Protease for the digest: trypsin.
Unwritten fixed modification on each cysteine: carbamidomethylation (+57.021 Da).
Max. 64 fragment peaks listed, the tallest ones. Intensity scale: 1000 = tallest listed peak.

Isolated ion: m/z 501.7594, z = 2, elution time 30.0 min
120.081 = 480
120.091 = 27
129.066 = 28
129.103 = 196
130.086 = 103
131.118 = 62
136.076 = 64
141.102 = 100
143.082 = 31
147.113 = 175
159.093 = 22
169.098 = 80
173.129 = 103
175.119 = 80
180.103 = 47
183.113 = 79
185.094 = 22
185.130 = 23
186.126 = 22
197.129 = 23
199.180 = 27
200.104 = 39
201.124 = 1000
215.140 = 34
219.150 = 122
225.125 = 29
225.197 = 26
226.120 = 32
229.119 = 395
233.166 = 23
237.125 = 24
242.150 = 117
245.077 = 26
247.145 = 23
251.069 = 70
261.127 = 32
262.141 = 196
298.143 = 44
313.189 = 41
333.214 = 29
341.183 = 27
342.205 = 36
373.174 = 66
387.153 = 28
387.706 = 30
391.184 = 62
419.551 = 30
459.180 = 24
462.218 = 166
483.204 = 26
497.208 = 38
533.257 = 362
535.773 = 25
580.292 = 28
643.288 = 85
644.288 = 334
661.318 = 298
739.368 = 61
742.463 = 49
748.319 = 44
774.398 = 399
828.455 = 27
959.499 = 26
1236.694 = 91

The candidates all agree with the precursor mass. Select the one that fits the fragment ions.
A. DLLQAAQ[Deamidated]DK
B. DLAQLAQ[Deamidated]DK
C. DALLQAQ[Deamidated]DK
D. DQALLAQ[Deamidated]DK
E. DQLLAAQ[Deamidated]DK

Best fit: A
Match counts for b and y ions: 10 for A, 7 for B, 4 for C, 4 for D and 5 for E.

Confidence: confident
Peak labels:
- y1-18, 129.103
- y1-17, 130.086
- int(AA), 143.082
- y1, 147.113
- int(QA), 200.104
- a2, 201.124
- b2, 229.119
- int(LQ), 242.150
- int(Q[Deamidated]D), 245.077
- y2, 262.141
- int(LQA), 313.189
- b3, 342.205
- y3-18, 373.174
- int(AAQ[Deamidated]D), 387.153
- y7^2, 387.706
- y3, 391.184
- y4, 462.218
- y5, 533.257
- y6-17, 644.288
- y6, 661.318
- y7, 774.398